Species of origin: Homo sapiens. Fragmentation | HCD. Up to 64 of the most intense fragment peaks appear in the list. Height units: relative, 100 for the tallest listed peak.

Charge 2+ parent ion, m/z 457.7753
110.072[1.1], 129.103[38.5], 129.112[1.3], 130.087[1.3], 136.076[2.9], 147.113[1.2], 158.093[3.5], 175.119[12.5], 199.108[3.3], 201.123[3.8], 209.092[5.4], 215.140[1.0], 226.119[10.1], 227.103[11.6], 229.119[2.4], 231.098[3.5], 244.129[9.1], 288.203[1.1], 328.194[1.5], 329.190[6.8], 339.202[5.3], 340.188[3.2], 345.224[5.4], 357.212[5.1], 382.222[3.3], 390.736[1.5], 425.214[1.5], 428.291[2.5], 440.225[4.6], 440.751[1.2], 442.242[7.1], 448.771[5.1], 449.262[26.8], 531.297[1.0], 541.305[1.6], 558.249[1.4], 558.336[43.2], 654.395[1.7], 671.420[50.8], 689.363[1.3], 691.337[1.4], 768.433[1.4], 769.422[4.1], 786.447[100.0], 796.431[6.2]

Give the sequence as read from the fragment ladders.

The neutral mass of the precursor (m/z 457.7753, 2+) is 913.536 Da.

y ladder from the C-terminus, baseline water + proton = 19.018:
y1 175.119: +156.101 = R
y2 288.203: +113.084 = L/I
y3 345.224: +57.021 = G
y5 558.336: +213.112 = a gap that may be G + R, or N + V (this step gives no order)
y6 671.420: +113.084 = L/I
y7 786.447: +115.027 = D
Final y -> MH+: 128.10 = K

We read the b series from the N-terminus, starting from a proton (1.007):
b2 244.129: +243.122 = a gap that may be D + K, or R + S (this step gives no order)
b3 357.212: +113.083 = L/I

The steps fix KDL(213.112 Da)GLR, where a mass stands for residues that they leave open. L is written for L/I.

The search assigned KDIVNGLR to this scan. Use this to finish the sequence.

- VN: calculated 213.111, observed 213.112
Total: 913.535 Da calculated, 913.536 Da from the precursor.

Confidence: firm, 99%
Fragment assignments:
- 786.447: y7
- 671.420: y6
- 558.336: y5
- 449.262: precursor-NH3²⁺
- 175.119: y1
- 227.103: b2-NH3
- 226.119: b2-H2O
- 244.129: b2
- 442.242: y4-NH3
- 345.224: y3
- 339.202: b3-H2O
- 357.212: b3
- 448.771: precursor-H2O²⁺
- 769.422: y7-NH3
- 201.123: int(DI-CO)
- 158.093: y1-NH3
- 340.188: b3-NH3
- 229.119: int(DI)
- 654.395: y6-NH3
- 541.305: y5-NH3
- 328.194: y3-NH3
- 768.433: y7-H2O
- 129.112: Imm-R
- 288.203: y2